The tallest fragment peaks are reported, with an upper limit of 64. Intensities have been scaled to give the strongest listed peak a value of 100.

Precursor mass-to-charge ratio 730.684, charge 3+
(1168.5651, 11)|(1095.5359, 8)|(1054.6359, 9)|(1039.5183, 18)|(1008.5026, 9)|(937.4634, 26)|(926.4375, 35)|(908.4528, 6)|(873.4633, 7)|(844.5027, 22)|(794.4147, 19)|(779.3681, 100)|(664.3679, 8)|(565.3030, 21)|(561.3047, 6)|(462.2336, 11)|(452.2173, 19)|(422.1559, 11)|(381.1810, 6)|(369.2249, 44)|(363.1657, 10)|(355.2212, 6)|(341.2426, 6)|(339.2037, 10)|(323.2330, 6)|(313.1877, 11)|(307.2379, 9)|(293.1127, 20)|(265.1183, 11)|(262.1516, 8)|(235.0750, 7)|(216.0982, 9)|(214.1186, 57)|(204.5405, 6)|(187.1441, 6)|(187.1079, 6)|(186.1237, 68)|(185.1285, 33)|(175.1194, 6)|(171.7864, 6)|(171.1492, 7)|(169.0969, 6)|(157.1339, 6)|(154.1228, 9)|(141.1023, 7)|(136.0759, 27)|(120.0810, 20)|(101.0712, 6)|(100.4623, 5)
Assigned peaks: y_3 381.1810 | y_4 452.2173 | y_5 565.3030 | y_6 664.3679 | y_9 937.4634 | y_10 1008.5026 | y_11 1095.5359 | b_2 214.1186 | b_3 313.1877 | y_3-H2O 363.1657 | y_9-CH4SO 873.4633 | a_2 186.1237 | internal VSQF 462.2336 | immonium Q 101.0712 | immonium F 120.0810
Interpretation: NVVSQFVSSM[+15.9949]SASADVLAM[+15.9949]SK
Confidence: very likely, 90%
Molecular formula: C91H152N24O34S2
Calculated mass: 2189.0344 Da
Intensity explained: 36%
Backbone bonds with an ion: 9 of 20
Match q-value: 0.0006
Source protein: Cytochrome b-c1 complex subunit Rieske, mitochondrial (Uqcrfs1, Q9CR68)
Residues: 131-151
Neutral mass: 2189.030 Da
Stretches of unproven order: N1-V2, S4-M10, S13-D15, M19-K21

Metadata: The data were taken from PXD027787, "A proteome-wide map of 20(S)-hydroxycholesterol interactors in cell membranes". Species: Mus musculus. Proteins were cut into peptides with trypsin. Fragmentation was done with HCD.